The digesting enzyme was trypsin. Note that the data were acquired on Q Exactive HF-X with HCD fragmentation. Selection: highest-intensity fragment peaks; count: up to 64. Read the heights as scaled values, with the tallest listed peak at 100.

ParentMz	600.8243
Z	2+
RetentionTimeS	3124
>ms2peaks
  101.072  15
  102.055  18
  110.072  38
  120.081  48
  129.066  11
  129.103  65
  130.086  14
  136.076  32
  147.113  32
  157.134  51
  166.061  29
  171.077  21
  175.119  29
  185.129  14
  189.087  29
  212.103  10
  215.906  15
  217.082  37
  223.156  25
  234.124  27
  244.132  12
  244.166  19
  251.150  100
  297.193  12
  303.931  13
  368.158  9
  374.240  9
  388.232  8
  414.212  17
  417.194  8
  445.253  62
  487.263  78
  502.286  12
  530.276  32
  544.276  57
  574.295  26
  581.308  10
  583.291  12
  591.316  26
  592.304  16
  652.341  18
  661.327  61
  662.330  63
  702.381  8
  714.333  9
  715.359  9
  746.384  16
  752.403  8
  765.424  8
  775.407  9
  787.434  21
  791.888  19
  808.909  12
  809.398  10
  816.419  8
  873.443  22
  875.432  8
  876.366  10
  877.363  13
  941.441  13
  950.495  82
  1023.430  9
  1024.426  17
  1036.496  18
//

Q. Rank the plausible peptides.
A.
1) LHYNEGLNIK (very high, 99%)

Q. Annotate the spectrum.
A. {"E immonium": 102.06, "H immonium": 110.07, "y1-H2O": 129.10, "y1-NH3": 130.09, "Y immonium": 136.08, "y1": 147.11, "a2": 223.16, "b2": 251.15, "y3": 374.24, "b3": 414.21, "y9²⁺": 544.28, "p-NH3²⁺": 592.30, "b6": 714.33, "y7": 787.43, "b7-H2O": 809.40, "b8": 941.44, "y8": 950.50}